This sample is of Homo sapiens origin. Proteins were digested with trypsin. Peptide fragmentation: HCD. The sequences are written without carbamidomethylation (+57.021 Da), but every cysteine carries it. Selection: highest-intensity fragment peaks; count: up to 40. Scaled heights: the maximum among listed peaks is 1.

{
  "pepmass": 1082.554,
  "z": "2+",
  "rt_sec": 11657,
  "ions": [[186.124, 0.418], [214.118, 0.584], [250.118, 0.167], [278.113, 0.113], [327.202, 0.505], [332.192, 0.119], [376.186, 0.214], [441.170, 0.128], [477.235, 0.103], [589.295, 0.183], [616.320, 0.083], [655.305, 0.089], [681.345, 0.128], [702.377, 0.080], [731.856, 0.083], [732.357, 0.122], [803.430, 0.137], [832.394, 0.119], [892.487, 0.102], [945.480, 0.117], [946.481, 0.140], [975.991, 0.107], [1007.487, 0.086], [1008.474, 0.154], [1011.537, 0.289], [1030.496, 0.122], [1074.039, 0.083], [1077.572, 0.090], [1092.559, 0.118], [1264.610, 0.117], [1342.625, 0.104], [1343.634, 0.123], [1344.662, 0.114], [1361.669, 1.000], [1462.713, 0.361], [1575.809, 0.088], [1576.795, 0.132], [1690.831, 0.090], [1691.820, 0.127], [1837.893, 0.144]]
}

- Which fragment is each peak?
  {"1361.67": "y13", "214.12": "b2", "327.20": "b3", "186.12": "a2", "1462.71": "y14", "376.19": "int(IFD)", "589.30": "b5", "1837.89": "y17", "946.48": "y9-NH3", "803.43": "b7", "681.35": "y13++", "1343.63": "y13-H2O", "732.36": "y14++ isotope", "332.19": "y3", "1092.56": "y10", "1264.61": "y12", "1344.66": "y13-NH3", "975.99": "y18++", "477.24": "int(FDIT)", "892.49": "y8", "1690.83": "y16", "1575.81": "y15", "731.86": "y14++", "1074.04": "parent-NH3++", "702.38": "b6"}

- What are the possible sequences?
  NVIFDITPGDEAGKFEVNAK [high, 99%]

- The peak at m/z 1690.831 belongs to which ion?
  m/z: 1690.831 | Ion: y16 | Description: the last 16 residues (DITPGDEAGKFEVNAK), charge 1+